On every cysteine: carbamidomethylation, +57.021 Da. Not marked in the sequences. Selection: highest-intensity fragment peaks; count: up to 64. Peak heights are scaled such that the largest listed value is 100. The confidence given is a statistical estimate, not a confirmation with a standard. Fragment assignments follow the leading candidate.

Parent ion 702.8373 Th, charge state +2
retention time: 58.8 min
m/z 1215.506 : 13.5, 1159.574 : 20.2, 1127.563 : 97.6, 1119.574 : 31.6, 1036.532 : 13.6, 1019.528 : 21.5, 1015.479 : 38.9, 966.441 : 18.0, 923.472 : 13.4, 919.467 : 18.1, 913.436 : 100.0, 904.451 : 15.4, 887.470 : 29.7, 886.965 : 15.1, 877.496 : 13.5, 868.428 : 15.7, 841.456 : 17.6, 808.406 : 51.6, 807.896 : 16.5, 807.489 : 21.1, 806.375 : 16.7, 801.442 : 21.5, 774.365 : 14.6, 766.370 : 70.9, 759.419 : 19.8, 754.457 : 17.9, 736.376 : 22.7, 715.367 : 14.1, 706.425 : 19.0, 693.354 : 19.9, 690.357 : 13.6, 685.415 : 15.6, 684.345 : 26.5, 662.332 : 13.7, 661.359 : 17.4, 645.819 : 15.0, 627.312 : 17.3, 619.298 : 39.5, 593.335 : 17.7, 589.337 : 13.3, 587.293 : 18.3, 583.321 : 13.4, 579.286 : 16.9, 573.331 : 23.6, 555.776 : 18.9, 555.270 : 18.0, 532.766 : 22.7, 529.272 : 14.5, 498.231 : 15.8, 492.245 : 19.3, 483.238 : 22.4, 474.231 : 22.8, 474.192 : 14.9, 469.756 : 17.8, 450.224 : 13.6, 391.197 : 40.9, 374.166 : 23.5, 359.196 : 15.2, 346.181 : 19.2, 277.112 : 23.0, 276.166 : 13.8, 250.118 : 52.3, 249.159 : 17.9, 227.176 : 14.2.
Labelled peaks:
346.181 → y3
619.298 → y5
766.370 → y6
913.436 → y7
1127.563 → y9
645.819 → y10 2+
391.197 → b3
492.245 → b4
555.776 → y9-NH3 2+
374.166 → b3-NH3
474.231 → b4-H2O
250.118 → a2
Best candidate: NYLTFFCLGNR
Match confidence: 99%
PTMs: only the fixed ones
Precursor error: -4.0 ppm
Share of listed intensity explained: 35%
Backbone bonds with an ion: 7 of 10

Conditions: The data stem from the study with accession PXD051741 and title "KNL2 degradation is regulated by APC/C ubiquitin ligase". Taxonomy: Arabidopsis thaliana. The sample: extract: IgG bead affinity purification, in-gel tryptic digest. Digest: trypsin. Instrument for these spectra: maXis.